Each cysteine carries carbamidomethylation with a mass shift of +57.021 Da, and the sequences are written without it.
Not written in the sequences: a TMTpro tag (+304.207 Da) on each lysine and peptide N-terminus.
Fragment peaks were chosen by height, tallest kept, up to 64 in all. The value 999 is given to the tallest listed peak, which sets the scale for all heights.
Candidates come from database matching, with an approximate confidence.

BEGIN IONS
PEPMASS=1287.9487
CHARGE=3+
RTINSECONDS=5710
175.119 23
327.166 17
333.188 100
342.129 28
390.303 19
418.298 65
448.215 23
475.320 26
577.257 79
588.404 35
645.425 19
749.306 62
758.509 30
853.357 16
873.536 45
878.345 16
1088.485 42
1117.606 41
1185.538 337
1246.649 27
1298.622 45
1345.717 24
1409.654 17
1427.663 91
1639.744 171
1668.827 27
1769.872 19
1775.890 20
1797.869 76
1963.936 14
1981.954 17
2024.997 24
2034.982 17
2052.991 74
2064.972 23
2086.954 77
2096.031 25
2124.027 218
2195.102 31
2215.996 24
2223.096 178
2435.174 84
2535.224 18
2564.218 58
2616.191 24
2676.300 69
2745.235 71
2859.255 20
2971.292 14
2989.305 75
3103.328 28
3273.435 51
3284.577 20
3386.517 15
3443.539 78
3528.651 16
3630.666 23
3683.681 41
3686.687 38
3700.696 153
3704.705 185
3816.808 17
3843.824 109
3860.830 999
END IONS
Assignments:
175.119 → y(1)
333.188 → y(3)
448.215 → y(4)
577.257 → y(5)
749.306 → y(7)
878.345 → y(8)
1088.485 → y(10)
1185.538 → y(11)
1298.622 → y(12)
1427.663 → y(13)
1639.744 → y(15)
2064.972 → y(20)
2215.996 → y(21)
2616.191 → y(25)
2745.235 → y(26)
2989.305 → y(28)
418.298 → b(1)
475.320 → b(2)
588.404 → b(3)
645.425 → b(4)
758.509 → b(5)
873.536 → b(6)
1117.606 → b(8)
1246.649 → b(9)
1345.717 → b(10)
1797.869 → b(14)
1981.954 → b(16)
2052.991 → b(17)
2124.027 → b(18)
2223.096 → b(19)
2435.174 → b(21)
2564.218 → b(22)
1409.654 → y(13)-H2O
2971.292 → y(28)-H2O
1963.936 → b(16)-H2O
2034.982 → b(17)-H2O
390.303 → a(1)
1769.872 → a(14)
2024.997 → a(17)
2096.031 → a(18)
2195.102 → a(19)
327.166 → internal PSAA
342.129 → internal PDE
Top hit: LGLGIDEDEVTAEEPSAAVPDEIPPLEGDEDASR + a sodium ion in place of a proton (+21.982 Da) (site open) - strong

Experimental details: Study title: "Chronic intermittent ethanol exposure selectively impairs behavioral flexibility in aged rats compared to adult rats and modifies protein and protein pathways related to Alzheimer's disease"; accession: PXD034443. Sample: Rattus norvegicus. The proteins had been digested by trypsin. Acquired on Q Exactive HF.